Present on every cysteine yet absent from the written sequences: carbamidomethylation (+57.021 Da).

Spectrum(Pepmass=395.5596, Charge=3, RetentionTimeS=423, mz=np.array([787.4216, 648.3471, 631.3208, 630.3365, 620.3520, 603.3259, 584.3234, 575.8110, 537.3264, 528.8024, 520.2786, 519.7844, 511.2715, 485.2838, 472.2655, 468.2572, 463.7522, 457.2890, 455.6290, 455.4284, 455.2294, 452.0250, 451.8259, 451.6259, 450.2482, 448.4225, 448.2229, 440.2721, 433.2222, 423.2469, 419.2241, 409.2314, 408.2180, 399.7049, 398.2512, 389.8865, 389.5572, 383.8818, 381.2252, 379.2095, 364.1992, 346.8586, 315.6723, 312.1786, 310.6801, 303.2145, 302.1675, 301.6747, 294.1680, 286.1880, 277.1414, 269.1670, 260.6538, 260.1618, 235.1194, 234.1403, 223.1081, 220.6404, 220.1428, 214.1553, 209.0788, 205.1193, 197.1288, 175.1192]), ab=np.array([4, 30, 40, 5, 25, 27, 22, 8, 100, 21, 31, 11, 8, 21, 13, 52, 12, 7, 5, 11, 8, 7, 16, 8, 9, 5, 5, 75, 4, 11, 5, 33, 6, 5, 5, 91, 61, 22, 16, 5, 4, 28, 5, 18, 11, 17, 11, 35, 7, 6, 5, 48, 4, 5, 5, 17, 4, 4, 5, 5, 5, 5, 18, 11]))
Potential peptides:
1) QIRSYPHRK [99%]
Modifications: none; Calculated mass: 1183.6574 Da; Bond coverage: 8 of 8; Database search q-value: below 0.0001; Source protein: Guanine nucleotide exchange protein SMCR8 (SMCR8, Q8TEV9); Protein positions: 252-260; Residues whose order the peaks leave open: none
Fragment annotation: 537.3264 -> y4+ | 389.8865 -> prec-NH3+++ | 440.2721 -> y3+ | 389.5572 -> prec-H2O+++ | 468.2572 -> b4-NH3+ | 269.1670 -> y4++ | 631.3208 -> b5-NH3+ | 648.3471 -> b5+ | 620.3520 -> a5+ | 528.8024 -> y8++ | 485.2838 -> b4+ | 303.2145 -> y2+ | 234.1403 -> b4-H2O++ | 381.2252 -> b3-NH3+ | 472.2655 -> y7++ | 463.7522 -> y7-NH3++ | 423.2469 -> y3-NH3+ | 519.7844 -> b8++ | 511.2715 -> b8-NH3++ | 457.2890 -> a4+ | 294.1680 -> internal-HR | 286.1880 -> y2-NH3+ | 235.1194 -> internal-PH | 214.1553 -> a2+ | 398.2512 -> b3+ | 315.6723 -> b5-H2O++ | 630.3365 -> b5-H2O+ | 433.2222 -> b7-NH3++ | 260.6538 -> y4-NH3++ | 364.1992 -> b6-H2O++ | 787.4216 -> y6+ | 220.6404 -> y3++

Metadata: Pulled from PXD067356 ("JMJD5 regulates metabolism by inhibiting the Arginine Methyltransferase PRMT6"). The study covers Homo sapiens and Mus musculus. The sample was digested using trypsin. Instrument = Orbitrap Fusion Lumos; fragmentation = HCD.